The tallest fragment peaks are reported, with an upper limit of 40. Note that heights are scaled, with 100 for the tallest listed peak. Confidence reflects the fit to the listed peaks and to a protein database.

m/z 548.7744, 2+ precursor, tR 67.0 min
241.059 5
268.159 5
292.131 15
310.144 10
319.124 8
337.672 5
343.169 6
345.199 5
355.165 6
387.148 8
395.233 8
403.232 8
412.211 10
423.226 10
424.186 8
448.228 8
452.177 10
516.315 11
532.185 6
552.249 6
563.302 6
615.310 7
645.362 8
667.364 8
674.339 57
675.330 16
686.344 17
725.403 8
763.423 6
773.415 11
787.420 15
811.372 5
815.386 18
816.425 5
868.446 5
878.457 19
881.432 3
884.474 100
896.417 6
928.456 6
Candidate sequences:
1) DPPIPEC(cam)LR, confident
Precursor mass error: -3.7 ppm
Share of listed intensity explained: 47%
Backbone bonds with an ion: 4 of 8
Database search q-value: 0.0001
Precursor neutral mass: 1095.534 Da
Peak labels:
- y7, 884.474
- y5, 674.339
- y6, 787.420
- b3-H2O, 292.131
- b3, 310.144
- b4, 423.226
- a4, 395.233
- y3, 448.228
- y5(2+), 337.672

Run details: The origin of the sample is Arabidopsis thaliana. Recorded for this sample: genotype: wild type; material: leaf; treatment: abscisic acid; time: 3 h; medium: soil; extract: persulfidated proteins (tag-switch, streptavidin enrichment). Digestion enzyme: trypsin. Measurements were performed with TripleTOF 5600 as the instrument.